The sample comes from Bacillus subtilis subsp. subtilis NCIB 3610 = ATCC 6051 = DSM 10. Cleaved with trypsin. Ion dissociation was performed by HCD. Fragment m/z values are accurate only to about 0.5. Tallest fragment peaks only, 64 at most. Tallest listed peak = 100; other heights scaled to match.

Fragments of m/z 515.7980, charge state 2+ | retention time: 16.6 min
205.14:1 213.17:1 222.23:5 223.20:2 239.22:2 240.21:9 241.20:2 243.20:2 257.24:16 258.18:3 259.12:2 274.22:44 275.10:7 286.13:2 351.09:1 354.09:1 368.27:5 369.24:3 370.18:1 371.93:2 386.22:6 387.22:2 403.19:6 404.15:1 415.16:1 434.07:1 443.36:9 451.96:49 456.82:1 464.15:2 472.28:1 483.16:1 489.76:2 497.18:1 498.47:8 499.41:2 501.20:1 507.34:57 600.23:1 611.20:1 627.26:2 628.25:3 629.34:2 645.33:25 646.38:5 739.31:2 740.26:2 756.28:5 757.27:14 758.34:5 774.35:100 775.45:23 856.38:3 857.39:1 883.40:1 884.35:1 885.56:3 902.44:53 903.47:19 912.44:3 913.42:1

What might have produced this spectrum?
  KKEEIEVR [99%]

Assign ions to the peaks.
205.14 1 n/a
213.17 1 n/a
222.23 5 n/a
223.20 2 n/a
239.22 2 b2-H2O+
240.21 9 b2-NH3+
241.20 2 n/a
243.20 2 n/a
257.24 16 b2+
258.18 3 n/a
259.12 2 n/a
274.22 44 y2+
275.10 7 n/a
286.13 2 n/a
351.09 1 n/a
354.09 1 n/a
368.27 5 b3-H2O+
369.24 3 n/a
370.18 1 n/a
371.93 2 n/a
386.22 6 b3+
387.22 2 b3+ 13C
403.19 6 y3+
404.15 1 y3+ 13C
415.16 1 n/a
434.07 1 n/a
443.36 9 n/a
451.96 49 y7++
456.82 1 n/a
464.15 2 n/a
472.28 1 n/a
483.16 1 n/a
489.76 2 n/a
497.18 1 n/a
498.47 8 n/a
499.41 2 n/a
501.20 1 n/a
507.34 57 n/a
600.23 1 n/a
611.20 1 n/a
627.26 2 n/a
628.25 3 n/a
629.34 2 n/a
645.33 25 y5+
646.38 5 y5+ 13C
739.31 2 b6-H2O+
740.26 2 n/a
756.28 5 y6-H2O+
757.27 14 b6+ or y6-NH3+
758.34 5 n/a
774.35 100 y6+
775.45 23 y6+ 13C
856.38 3 b7+
857.39 1 b7+ 13C
883.40 1 n/a
884.35 1 n/a
885.56 3 n/a
902.44 53 y7+
903.47 19 y7+ 13C
912.44 3 n/a
913.42 1 n/a

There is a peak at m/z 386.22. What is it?
Identity of m/z 386.22: b3+ - the first 3 residues (KKE), charge 1+.

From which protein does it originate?
Chaperone protein DnaK (dnaK, P17820), residues 499 to 506.